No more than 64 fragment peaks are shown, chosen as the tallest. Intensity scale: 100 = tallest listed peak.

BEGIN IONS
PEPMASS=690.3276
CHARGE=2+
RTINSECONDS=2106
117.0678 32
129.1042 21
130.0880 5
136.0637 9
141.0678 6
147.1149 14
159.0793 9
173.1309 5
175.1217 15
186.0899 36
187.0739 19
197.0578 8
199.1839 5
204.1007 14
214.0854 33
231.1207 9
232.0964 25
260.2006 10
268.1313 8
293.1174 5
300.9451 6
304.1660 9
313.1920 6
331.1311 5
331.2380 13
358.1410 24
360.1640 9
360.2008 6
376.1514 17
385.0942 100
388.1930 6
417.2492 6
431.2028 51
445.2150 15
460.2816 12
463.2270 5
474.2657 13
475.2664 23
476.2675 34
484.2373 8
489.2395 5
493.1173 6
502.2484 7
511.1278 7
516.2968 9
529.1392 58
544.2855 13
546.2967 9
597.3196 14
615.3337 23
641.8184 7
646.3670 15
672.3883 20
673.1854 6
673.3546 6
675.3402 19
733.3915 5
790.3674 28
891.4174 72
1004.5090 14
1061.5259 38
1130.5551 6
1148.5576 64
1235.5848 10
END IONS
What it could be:
- (+57.02)-SSSGLTDEEIER, probability 0.80
- something else, probability 0.20
What each peak is: y1 175.1217 | y2 304.1660 | y3 417.2492 | y4 546.2967 | y5 675.3402 | y6 790.3674 | y7 891.4174 | y8 1004.5090 | y9 1061.5259 | y10 1148.5576 | y11 1235.5848 | b2 232.0964 | b4 376.1514 | b5 489.2395 | y10-H2O 1130.5551 | b2-H2O 214.0854 | b4-H2O 358.1410 | a1 117.0678 | a2 204.1007

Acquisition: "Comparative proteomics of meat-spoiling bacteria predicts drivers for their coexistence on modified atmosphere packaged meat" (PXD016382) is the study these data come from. The sample: material: bacterial cells; medium: meat simulation medium; time: exponential growth phase. The peptides result from digestion with trypsin. The instrument in this experiment was Q Exactive HF-X; ions were fragmented by HCD.